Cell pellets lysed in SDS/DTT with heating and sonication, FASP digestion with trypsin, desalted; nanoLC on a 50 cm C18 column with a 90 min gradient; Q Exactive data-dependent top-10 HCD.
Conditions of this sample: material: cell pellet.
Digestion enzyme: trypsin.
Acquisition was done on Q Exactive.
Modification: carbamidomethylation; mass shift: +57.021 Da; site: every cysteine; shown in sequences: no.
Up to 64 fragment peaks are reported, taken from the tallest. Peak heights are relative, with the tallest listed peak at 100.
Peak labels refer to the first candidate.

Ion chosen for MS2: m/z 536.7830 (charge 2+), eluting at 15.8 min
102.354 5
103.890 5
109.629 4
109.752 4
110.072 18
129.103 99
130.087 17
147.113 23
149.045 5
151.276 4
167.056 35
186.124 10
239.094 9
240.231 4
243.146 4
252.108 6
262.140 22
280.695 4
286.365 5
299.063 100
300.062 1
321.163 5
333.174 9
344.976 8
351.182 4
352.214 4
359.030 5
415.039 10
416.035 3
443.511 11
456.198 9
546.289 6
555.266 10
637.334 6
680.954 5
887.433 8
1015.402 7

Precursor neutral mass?
First m/z − 1.00728, then × 2: 1071.551 Da.

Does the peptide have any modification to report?
None.

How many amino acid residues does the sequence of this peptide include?
Length: 10 residues.

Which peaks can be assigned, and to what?
147.113 -> y1+, 262.140 -> y2+, 333.174 -> y3+, 546.289 -> y5+, 887.433 -> y8+, 186.124 -> b2+, 243.146 -> b3+, 321.163 -> b6++, 129.103 -> y1-H2O+, 130.087 -> y1-NH3+, 456.198 -> int GFHN, 110.072 -> H immonium

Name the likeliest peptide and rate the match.
  GKGFHNVADK, secure

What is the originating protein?
D-ribose ABC transporter substrate-binding protein (FUT82_10675, A0AAE6M819, Treponema phagedenis), residues 170 to 179 (not unique: other genes encoding it, 1).

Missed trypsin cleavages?
The missed-cleavage count is 1, with no cut after K2.

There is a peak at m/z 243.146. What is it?
The peak at m/z 243.146 is b3+: the first 3 residues (GKG), charge 1+.

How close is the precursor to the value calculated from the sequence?
By calculation the m/z is 536.7803, which means an error of +4.9 ppm.